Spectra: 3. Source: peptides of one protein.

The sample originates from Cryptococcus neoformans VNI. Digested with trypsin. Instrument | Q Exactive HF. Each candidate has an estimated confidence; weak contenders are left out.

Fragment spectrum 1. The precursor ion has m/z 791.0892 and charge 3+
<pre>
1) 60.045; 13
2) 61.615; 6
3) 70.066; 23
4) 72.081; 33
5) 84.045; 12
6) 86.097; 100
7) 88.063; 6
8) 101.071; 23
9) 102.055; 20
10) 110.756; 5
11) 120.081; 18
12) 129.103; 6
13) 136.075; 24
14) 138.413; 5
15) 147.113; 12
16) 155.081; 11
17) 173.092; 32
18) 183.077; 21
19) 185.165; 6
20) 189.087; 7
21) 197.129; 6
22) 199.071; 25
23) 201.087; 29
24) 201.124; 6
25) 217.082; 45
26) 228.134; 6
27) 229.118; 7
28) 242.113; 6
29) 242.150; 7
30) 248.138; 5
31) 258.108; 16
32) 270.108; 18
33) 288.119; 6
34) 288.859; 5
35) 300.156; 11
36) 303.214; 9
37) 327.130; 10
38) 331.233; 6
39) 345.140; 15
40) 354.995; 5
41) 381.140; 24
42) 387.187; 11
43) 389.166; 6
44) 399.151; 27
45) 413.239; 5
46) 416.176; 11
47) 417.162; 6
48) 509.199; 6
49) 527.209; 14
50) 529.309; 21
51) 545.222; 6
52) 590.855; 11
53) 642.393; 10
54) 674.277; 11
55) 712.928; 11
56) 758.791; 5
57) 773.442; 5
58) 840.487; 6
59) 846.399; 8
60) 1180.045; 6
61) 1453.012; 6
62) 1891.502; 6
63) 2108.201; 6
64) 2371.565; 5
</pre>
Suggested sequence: EASEQFSADLLPSLLQLPERK
Match confidence: 99%
Assigned peaks: imm S at 60.05, imm P at 70.07, imm E-18 at 84.05, imm L/I at 86.10, imm Q at 101.07, a1 at 102.06, imm F at 120.08, y1-18 at 129.10, y1 at 147.11, a2 at 173.09, b2-18 at 183.08, internal SE-28 at 189.09, internal SE-18 at 199.07, b2 at 201.09, internal SL at 201.12, internal SE at 217.08, internal DL at 229.12, internal LQ at 242.15, internal EQ at 258.11, b3-18 at 270.11, b3 at 288.12, internal ADL at 300.16, y2 at 303.21, internal SEQ-18 at 327.13, internal SEQ at 345.14, internal SADL at 387.19, a4 at 389.17, b4-18 at 399.15, internal ADLL at 413.24, internal ASEQ at 416.18, b4 at 417.16, b5-18 at 527.21, y4 at 529.31, b5 at 545.22, y10^2 at 590.86, y5 at 642.39, b6-18 at 674.28, y15^2 at 840.49

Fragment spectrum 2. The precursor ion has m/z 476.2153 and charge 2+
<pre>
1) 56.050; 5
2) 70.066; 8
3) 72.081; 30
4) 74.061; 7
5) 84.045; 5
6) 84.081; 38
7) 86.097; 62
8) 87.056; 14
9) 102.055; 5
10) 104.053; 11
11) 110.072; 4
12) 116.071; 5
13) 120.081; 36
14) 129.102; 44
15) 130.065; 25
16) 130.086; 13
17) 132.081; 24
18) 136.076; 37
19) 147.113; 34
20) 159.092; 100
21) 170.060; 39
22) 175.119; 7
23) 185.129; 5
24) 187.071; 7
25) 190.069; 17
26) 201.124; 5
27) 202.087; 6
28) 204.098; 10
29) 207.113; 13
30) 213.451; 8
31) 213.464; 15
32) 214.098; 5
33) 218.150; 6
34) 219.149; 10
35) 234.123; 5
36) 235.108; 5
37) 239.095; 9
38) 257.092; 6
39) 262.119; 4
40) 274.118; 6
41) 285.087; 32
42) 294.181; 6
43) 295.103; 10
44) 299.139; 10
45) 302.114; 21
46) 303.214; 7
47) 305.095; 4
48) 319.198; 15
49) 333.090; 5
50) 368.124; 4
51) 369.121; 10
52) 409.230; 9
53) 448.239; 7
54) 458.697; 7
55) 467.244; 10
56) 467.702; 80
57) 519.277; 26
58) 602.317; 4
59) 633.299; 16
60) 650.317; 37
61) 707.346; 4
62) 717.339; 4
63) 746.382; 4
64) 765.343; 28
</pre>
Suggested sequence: WDMAETAK
Match confidence: 99%
Assigned peaks: imm T at 74.06, imm E-18 at 84.05, imm K-17 at 84.08, imm E at 102.06, imm M at 104.05, y1-18 at 129.10, y1-17 at 130.09, y1 at 147.11, imm W at 159.09, y2-17 at 201.12, y2 at 218.15, a2 at 274.12, b2 at 302.11, y3 at 319.20, y4 at 448.24, precursor-17^2 at 467.70, y5 at 519.28, y6 at 650.32, y7 at 765.34

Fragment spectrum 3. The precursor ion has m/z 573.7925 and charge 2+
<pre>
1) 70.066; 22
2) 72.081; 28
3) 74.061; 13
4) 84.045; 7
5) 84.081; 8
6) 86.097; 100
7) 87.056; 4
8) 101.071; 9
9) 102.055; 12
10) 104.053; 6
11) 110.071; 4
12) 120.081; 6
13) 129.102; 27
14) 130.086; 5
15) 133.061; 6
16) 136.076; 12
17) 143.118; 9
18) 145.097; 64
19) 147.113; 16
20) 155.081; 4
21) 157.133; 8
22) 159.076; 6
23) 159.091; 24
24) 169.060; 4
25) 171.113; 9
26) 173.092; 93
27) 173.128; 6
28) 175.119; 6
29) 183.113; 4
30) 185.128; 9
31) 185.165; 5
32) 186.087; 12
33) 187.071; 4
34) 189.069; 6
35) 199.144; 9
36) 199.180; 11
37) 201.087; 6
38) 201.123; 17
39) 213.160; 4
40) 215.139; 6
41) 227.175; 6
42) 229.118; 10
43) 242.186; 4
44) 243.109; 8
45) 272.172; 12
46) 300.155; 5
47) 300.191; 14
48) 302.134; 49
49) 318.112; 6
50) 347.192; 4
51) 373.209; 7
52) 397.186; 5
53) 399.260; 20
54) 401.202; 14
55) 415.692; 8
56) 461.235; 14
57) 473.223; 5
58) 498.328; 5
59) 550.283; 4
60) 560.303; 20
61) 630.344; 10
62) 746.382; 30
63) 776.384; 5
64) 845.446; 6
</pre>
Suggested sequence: TAEVWVNAEK
Match confidence: 99%
Assigned peaks: imm V at 72.08, a1 at 74.06, imm E-18 at 84.05, imm K-17 at 84.08, imm N at 87.06, imm E at 102.06, y1-18 at 129.10, y1-17 at 130.09, a2 at 145.10, y1 at 147.11, b2-18 at 155.08, imm W at 159.09, b2 at 173.09, internal NA at 186.09, internal AE at 201.09, internal EV-28 at 201.12, internal EV at 229.12, internal AEV at 300.16, b3 at 302.13, y3 at 347.19, a4 at 373.21, b4 at 401.20, y4 at 461.24, y5 at 560.30, y6 at 746.38, y7 at 845.45

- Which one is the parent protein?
  Saccharopine dehydrogenase [NAD(+), L-lysine-forming] (CNAG_06849, J9VJI8).

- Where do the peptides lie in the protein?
  WDMAETAK (240-247), EASEQFSADLLPSLLQLPERK (345-365), TAEVWVNAEK (366-375).

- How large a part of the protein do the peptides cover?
  In residues: 39 of 395, or 10%.